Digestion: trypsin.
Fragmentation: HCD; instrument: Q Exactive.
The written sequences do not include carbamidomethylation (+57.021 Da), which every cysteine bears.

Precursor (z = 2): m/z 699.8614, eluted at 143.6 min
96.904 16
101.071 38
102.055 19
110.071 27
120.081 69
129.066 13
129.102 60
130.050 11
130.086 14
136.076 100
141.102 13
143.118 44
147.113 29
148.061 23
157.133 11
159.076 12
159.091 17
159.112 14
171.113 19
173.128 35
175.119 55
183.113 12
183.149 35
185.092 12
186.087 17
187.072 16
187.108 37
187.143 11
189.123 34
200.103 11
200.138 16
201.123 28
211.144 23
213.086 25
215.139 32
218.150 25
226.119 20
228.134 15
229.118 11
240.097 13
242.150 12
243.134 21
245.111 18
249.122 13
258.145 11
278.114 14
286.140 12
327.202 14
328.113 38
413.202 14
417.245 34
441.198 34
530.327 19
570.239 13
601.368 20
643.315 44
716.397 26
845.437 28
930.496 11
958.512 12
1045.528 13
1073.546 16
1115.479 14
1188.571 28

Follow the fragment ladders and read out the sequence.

The precursor at m/z 699.8614 with charge 2+ has a neutral mass of 1397.708 Da.

y ions: C-terminus first, starting mass water plus a proton (19.018):
y1 147.113: +128.095 = K
y2 218.150: +71.037 = A
y4 417.245: +199.095 = possibly A + Q (order not shown)
y5 530.327: +113.082 = L/I
y6 601.368: +71.041 = A
y7 716.397: +115.029 = D
y8 845.437: +129.040 = E
y9 958.512: +113.075 = L/I
y10 1073.546: +115.034 = D
y11 1188.571: +115.025 = D
Gap between the last y ion and the whole peptide (MH+): 210.14 = possibly L/I + P (order not shown)

Start at 1.007 (a proton) and follow the b series from the N-terminus:
b2 211.144: +210.137 = possibly L/I + P (order not shown)
b4 441.198: +230.054 = tentatively D + D

The steps fix (210.137 Da)DDLEDAL(199.095 Da)AK, where a mass stands for residues that they leave open. L stands for leucine or isoleucine, which have the same mass.

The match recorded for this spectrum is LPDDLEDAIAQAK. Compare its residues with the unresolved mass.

LP accounts for the 210.137 gap (calc. 210.137).
AQ accounts for the 199.095 gap (calc. 199.096).
Total: 1397.704 Da calculated, 1397.708 Da from the precursor.

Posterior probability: 99%
What each peak is: 101.071 Imm-Q; 102.055 Imm-E; 129.102 y1-H2O; 130.086 y1-NH3; 147.113 y1; 183.149 a2; 200.138 y2-H2O; 201.123 y2-NH3; 211.144 b2; 218.150 y2; 328.113 internal PDD; 413.202 a4; 417.245 y4; 441.198 b4; 530.327 y5; 570.239 internal PDDLE; 601.368 y6; 643.315 y12 2+; 716.397 y7; 845.437 y8; 958.512 y9; 1073.546 y10; 1188.571 y11